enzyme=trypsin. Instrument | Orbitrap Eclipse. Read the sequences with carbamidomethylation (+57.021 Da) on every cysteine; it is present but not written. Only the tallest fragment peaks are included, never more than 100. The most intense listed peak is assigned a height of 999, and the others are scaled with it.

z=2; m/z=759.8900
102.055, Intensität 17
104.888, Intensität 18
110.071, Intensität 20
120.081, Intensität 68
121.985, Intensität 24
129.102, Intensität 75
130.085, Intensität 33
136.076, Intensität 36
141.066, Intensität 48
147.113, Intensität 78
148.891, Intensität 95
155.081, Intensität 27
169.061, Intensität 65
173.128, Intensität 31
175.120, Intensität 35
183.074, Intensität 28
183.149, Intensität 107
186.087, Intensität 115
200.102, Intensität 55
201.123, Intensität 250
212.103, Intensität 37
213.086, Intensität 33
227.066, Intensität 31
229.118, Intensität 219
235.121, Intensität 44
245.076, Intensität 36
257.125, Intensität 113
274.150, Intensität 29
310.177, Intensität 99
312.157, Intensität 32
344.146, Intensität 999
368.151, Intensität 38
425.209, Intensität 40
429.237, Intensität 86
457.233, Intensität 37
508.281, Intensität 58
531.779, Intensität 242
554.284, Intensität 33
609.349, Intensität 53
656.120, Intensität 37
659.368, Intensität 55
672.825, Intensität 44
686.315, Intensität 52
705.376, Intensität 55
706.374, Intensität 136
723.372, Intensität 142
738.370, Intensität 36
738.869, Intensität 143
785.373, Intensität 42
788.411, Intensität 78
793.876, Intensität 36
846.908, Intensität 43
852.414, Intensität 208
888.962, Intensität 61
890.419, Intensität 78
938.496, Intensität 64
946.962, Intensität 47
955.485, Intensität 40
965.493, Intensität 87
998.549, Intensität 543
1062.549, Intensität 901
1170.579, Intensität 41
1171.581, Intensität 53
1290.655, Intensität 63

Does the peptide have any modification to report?
Yes, modified as follows: oxidation on M10.

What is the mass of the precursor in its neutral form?
1517.765 Da, obtained as 2 × (m/z − 1.00728).

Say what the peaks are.
147.113 [y1 +K], 508.281 [y4 +M[+15.9949]LT], 723.372 [y6 +SQ], 852.414 [y7 +E], 965.493 [y8 +I], 1062.549 [y9 +P], 531.779 [y9++], 1290.655 [y11 +DL], 229.118 [b2 +VE], 344.146 [b3 +D], 457.233 [b4 +L], 554.284 [b5 +P], 129.102 [y1-H2O], 130.085 [y1-NH3], 788.411 [y7-CH4SO], 998.549 [y9-CH4SO], 201.123 [a2], 429.237 [a4], 227.066 [ED-H2O internal], 245.076 [ED internal], 102.055 [immonium E]

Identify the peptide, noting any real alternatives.
VEDLPIESQM[+15.9949]LTK 99%

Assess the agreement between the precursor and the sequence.
The error is +0.5 ppm relative to the theoretical m/z of 759.8896.